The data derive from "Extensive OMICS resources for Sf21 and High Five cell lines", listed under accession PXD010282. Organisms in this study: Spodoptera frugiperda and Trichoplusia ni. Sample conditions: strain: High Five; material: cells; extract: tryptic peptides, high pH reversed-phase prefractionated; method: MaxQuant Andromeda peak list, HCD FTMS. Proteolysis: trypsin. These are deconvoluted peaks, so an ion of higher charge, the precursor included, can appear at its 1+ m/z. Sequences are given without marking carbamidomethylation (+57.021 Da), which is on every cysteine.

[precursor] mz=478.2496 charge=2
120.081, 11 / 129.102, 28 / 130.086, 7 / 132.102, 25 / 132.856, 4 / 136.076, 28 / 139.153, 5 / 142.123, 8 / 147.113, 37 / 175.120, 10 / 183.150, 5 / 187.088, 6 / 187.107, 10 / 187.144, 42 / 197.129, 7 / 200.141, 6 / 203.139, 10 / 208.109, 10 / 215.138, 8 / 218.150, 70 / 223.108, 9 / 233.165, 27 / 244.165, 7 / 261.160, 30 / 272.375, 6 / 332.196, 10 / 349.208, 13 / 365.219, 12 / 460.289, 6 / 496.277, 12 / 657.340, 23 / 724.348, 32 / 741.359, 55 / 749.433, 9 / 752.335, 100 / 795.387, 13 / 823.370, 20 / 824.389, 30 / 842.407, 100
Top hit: ITNMFTTK, very likely
Mass error: +0.2 ppm | Bond coverage: 5 of 7 | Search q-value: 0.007 | Order taken from the database: N3-M4
Interpreted peaks: 120.081 (imm(F)) | 129.102 (y1-H2O) | 130.086 (y1-NH3) | 147.113 (y1) | 187.144 (a2) | 197.129 (b2-H2O) | 215.138 (b2) | 349.208 (y3) | 496.277 (y4) | 741.359 (y6) | 824.389 (y7-H2O) | 842.407 (y7)